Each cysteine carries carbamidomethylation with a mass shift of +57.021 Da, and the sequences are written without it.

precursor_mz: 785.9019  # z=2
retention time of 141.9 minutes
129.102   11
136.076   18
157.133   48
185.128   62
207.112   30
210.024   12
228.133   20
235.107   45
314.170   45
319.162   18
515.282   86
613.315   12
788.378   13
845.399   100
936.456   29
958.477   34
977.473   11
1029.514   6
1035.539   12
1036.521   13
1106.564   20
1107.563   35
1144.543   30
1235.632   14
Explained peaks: 129.102 = y1-H2O | 157.133 = a2 | 185.128 = b2 | 228.133 = LGG internal | 314.170 = b3 | 319.162 = y3 | 515.282 = y5 | 613.315 = b6 | 788.378 = y8 | 845.399 = y9 | 958.477 = y10 | 1029.514 = y11 | 1144.543 = y12
Peptide: LAELDALGGTDPVDGK, 0.99
Formula: C67H111N17O26
Backbone bonds with an ion: 9 of 15
Protein match: High-affinity zinc uptake system protein ZnuA (PP_0120, Q88RK9)
Location: 267-282
Protein's organism: Pseudomonas putida

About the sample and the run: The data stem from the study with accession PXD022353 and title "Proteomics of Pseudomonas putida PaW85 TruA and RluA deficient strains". The sample comes from Pseudomonas putida KT2440. Sample details: strain: PaW85 (KT2440 isogenic); material: whole cells; genotype: wild type; medium: M9 glucose + casamino acids; time: mid-log phase. The digest was prepared with trypsin. The instrument used was LTQ Orbitrap XL.